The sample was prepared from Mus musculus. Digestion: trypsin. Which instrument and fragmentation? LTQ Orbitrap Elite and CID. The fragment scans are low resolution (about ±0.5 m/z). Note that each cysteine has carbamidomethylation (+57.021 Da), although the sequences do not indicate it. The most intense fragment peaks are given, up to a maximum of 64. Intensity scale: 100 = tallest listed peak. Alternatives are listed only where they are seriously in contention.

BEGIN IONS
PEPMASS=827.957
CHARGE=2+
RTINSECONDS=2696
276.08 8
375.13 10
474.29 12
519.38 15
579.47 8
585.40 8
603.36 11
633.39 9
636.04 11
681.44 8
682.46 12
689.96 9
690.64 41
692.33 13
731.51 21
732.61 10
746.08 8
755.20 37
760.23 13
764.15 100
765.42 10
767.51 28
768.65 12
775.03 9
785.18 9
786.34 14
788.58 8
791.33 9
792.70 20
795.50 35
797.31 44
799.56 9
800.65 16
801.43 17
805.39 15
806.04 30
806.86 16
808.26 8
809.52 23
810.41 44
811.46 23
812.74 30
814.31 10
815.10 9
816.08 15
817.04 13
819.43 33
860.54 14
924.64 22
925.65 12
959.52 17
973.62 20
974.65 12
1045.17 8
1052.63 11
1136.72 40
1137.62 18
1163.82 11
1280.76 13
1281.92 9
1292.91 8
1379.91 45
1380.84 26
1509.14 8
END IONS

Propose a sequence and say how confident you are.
{"KFSGVYLEKEVVEK": 0.99}

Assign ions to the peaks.
474.29 [y4+], 519.38 [b5+], 585.40 [y5-H2O+], 603.36 [y5+], 682.46 [b6+], 690.64 [y12++ or b12++], 731.51 [y6+], 732.61 [y6+ 13C], 746.08 [b13-H2O++], 755.20 [b13++ or y13-H2O++], 764.15 [y13++], 767.51 [a7+], 795.50 [b7+], 819.43 [parent-H2O++], 860.54 [y7+], 924.64 [b8+], 925.65 [b8+ 13C], 973.62 [y8+], 974.65 [y8+ 13C], 1052.63 [b9+], 1136.72 [y9+], 1137.62 [y9+ 13C], 1280.76 [b11+], 1281.92 [b11+ 13C], 1292.91 [y11+], 1379.91 [y12+], 1380.84 [y12+ 13C]

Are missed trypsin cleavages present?
2 (after K1 and K9).